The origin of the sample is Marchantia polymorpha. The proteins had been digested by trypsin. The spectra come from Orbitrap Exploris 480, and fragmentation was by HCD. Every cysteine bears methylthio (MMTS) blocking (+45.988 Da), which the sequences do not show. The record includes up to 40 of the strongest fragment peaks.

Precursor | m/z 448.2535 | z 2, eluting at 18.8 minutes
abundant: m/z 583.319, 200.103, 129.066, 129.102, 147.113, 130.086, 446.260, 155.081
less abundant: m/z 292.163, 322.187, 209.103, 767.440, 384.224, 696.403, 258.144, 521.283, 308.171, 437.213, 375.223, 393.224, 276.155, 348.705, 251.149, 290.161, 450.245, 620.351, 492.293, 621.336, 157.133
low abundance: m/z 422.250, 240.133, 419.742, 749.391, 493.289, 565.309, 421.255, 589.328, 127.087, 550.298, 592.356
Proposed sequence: GAALHAVEK [near certain, 99%]
Modifications: none; Elemental formula: C39H66N12O12; Calculated monoisotopic mass: 894.4923 Da; Error: +0.1 ppm; Bonds covered: 8 of 8; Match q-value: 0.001; Organism: Marchantia polymorpha; Stretches of unproven order: none
Peak labels: 583.319: y5; 200.103: b3; 129.066: b2; 129.102: y1-18; 147.113: y1; 130.086: y1-17; 446.260: y4; 292.163: y5(2+); 322.187: internal-ALH; 209.103: internal-HA; 767.440: y7; 384.224: y7(2+); 696.403: y6; 258.144: y2-18; 521.283: b6; 308.171: internal-HAV; 437.213: internal-HAVE; 375.223: y3; 393.224: internal-AALH; 276.155: y2; 348.705: y6(2+); 251.149: internal-LH; 450.245: b5; 620.351: b7; 422.250: a5; 419.742: y8(2+); 749.391: b8; 493.289: a6; 565.309: y5-18; 421.255: internal-LHAV; 592.356: a7